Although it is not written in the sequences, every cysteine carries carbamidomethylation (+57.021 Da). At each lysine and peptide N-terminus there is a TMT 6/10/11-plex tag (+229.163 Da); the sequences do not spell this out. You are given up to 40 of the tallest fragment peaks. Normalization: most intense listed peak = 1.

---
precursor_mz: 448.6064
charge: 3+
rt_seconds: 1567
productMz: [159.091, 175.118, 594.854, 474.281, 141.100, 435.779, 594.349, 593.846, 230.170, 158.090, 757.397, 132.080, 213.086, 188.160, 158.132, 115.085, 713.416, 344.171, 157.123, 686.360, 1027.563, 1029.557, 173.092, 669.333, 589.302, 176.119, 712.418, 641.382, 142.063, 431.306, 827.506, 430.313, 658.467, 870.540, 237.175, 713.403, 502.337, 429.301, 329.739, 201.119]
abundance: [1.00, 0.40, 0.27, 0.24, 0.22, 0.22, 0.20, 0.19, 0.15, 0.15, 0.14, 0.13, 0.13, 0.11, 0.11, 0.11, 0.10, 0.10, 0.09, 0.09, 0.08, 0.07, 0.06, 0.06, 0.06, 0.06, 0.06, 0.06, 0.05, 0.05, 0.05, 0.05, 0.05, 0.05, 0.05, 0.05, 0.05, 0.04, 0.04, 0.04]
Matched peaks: y1 (175.118) | y3 (474.281) | y4 (589.302) | y5 (686.360) | y6 (757.397) | b2 (658.467) | b2^2+ (329.739) | b4 (870.540) | b4^2+ (435.779) | y1-17 (158.090) | y2-17 (344.171) | y5-17 (669.333) | internal-PD (213.086) | immonium W (159.091) | intact tag (230.170) | y1 isotope (176.119)
Top hit: KAPDIWR (prob. 90%)
Modified residues: only the fixed ones
Monoisotopic mass: 1342.8127 Da
Mass error: -11.4 ppm
Cleavages seen: 5 of 6
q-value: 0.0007
Order not shown by the fragments: I5-W6

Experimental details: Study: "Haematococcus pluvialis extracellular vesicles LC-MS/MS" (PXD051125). The sample: organism: Haematococcus pluvialis; material: extracellular vesicles from culture medium; treatment: high light (350 µmol/m2/s) and sodium acetate (45 mM) stress; extract: exosome protein extraction kit, tryptic peptides; method: TMT labelling, HPLC fractionation, LC-MS/MS. Proteins were cut into peptides with trypsin.